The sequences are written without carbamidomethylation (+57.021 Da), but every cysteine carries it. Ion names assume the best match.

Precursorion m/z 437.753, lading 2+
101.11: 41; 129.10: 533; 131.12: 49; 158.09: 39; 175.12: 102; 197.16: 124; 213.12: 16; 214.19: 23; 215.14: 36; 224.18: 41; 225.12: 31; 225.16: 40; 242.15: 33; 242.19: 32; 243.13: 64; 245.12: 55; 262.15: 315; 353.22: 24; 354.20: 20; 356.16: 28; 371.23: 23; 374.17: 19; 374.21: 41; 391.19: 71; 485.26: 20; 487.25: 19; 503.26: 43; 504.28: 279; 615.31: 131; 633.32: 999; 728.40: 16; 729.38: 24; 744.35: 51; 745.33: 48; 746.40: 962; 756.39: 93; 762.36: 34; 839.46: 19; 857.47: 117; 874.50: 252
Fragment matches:
* 101.11 = a1
* 158.09 = y1-NH3
* 175.12 = y1
* 214.19 = a2
* 215.14 = internal LE-CO
* 224.18 = b2-H2O
* 225.12 = internal LE-H2O
* 225.16 = b2-NH3
* 242.19 = b2
* 243.13 = internal LE
* 245.12 = y2-NH3
* 262.15 = y2
* 353.22 = b3-H2O
* 354.20 = b3-NH3
* 371.23 = b3
* 374.17 = y3-NH3
* 391.19 = y3
* 485.26 = internal LELE
* 487.25 = y4-NH3
* 504.28 = y4
* 615.31 = y5-H2O
* 633.32 = y5
* 728.40 = y6-H2O
* 729.38 = y6-NH3
* 746.40 = y6
* 874.50 = p
Proposed sequence: KLELESR
Estimated confidence: 99%
Lower-ranked matches: -
PTMs: none
Molecular formula: C37H67N11O13
Calculated monoisotopic mass: 873.4920 Da
Explained intensity: 75%
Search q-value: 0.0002
Order not fixed by the main ion series: none

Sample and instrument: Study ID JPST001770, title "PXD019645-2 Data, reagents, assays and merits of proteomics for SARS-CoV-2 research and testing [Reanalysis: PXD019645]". Enzyme: trypsin. Acquisition was done on Orbitrap Fusion Lumos.